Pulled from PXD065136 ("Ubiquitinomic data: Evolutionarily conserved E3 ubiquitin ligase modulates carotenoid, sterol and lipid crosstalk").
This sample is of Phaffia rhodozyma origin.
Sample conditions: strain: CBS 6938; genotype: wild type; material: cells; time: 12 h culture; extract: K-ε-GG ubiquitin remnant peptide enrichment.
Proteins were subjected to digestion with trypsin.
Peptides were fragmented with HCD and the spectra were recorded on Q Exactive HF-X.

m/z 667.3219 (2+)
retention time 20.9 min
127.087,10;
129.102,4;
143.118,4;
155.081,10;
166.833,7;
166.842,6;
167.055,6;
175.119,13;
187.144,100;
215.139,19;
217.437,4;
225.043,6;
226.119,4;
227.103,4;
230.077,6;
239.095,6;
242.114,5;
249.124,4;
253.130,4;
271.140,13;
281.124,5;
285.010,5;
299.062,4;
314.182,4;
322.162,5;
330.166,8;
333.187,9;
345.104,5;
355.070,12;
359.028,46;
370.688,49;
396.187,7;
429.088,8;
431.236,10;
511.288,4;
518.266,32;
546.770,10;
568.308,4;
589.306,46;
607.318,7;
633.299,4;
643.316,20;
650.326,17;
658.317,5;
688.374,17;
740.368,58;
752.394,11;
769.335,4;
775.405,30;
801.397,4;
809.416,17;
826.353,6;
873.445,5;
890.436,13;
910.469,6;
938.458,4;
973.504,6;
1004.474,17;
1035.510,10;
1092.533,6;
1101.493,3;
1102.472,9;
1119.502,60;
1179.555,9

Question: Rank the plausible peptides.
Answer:
  TIDNDSVAGQGTR [99%]

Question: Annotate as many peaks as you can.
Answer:
ion	m/z
y1	175.119
a2	187.144
b2	215.139
internal DN	230.077
b3	330.166
y3	333.187
internal DND	345.104
y5	518.266
y6	589.306
parent-H2O++	658.317
y7	688.374
y8	775.405
y9	890.436
y10	1004.474
y11-H2O	1101.493
y11-NH3	1102.472
y11	1119.502

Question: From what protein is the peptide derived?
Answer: FOG: RRM domain (A0A0F7SUX4), residues 470 to 482.

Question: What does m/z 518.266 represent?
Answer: m/z 518.266 represents y5, namely the last 5 residues (GQGTR), charge 1+.

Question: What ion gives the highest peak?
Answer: mz=187.144; ion=a2; description=the first 2 residues (TI), charge 1+, minus CO

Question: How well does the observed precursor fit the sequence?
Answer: Using the theoretical m/z of 667.3208, one obtains an error of +1.7 ppm.